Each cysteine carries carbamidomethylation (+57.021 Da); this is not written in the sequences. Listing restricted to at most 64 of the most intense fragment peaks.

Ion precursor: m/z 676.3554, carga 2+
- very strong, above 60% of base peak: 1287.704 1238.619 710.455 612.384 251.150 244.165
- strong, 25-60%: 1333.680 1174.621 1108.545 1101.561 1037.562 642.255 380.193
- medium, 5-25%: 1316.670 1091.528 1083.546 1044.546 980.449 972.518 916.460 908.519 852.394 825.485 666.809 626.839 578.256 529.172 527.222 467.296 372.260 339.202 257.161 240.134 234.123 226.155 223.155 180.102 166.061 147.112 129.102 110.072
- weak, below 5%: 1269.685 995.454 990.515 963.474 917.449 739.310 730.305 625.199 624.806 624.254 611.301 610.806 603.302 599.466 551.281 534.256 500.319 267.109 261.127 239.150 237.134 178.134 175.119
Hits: {"LHEM[+15.9949]DPLQKPK": 0.99}
Explained intensity: 70% | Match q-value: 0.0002 | Measured neutral mass: 1350.696 Da
Annotation: imm(H) (110.072), y1-H2O (129.102), y1 (147.112), a2 (223.155), y2-H2O (226.155), y2 (244.165), b2 (251.150), int(QK) (257.161), int(HE) (267.109), int(PLQ) (339.202), y3 (372.260), b3 (380.193), int(PLQK) (467.296), y4 (500.319), b4 (527.222), int(HEM[+15.9949]D) (529.172), y9++ (551.281), b5-CH4SO (578.256), b10++ (603.302), y10-H2O++ (610.806), y10-NH3++ (611.301), b5 (642.255), y6 (710.455), b6 (739.310), y7 (825.485), b7 (852.394), y8-CH4SO (908.519), y8 (972.518), b8 (980.449), y9-CH4SO (1037.562), b9-CH4SO (1044.546), y9-H2O (1083.546), y9 (1101.561), b9 (1108.545), y10-CH4SO (1174.621), y10 (1238.619)

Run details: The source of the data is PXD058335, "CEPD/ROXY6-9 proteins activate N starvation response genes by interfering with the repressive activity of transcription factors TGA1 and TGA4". Source species: Arabidopsis thaliana. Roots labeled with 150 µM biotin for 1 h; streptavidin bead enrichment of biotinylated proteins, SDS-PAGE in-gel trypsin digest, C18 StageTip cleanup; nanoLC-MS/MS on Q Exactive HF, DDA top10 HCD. Sample conditions: strain: Col-0; material: root; treatment: biotin 150 µM, 1 h; extract: streptavidin pull-down of biotinylated proteins. Proteolytic enzyme: trypsin. Recorded on Q Exactive HF. Fragment peaks have been charge-reduced to 1+ wherever their charge could be determined.